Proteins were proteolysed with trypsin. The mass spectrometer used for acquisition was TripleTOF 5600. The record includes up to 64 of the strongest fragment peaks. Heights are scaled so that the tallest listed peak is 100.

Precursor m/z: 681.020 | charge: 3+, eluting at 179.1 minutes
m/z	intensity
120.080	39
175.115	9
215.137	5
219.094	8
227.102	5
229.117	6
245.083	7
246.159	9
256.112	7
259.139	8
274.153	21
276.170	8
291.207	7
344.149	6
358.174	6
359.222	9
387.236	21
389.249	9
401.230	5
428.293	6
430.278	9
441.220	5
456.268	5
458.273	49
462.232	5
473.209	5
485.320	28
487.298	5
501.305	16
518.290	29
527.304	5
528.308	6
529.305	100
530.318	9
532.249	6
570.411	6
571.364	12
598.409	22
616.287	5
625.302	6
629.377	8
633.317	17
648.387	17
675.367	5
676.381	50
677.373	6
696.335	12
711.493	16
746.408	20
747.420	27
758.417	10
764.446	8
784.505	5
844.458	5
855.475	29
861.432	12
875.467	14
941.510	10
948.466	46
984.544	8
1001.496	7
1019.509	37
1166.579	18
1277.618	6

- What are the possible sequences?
  [+144.1021]-ELAAFAQFASDLDEITR
Certainty: confident, 99%

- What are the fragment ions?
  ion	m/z
b4	529.305
b5	676.381
b3	458.273
y8	948.466
imm. F	120.080
y9	1019.509
y4	518.290
b6	747.420
b2	387.236
b1	274.153
y6	746.408
y10	1166.579
a5	648.387
y5	633.317
b7	875.467
y7	861.432
a3	430.278
a1	246.159
y3	389.249
y2	276.170
y2-NH3	259.139
y9-H2O	1001.496
internal DL	229.117
b11-H2O	1277.618
y5-NH3	616.287

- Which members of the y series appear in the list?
  y2, y3, y4, y5, y6, y7, y8, y9 and y10.

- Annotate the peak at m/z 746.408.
  m/z 746.408: y6, the last 6 residues (LDEITR), charge 1+.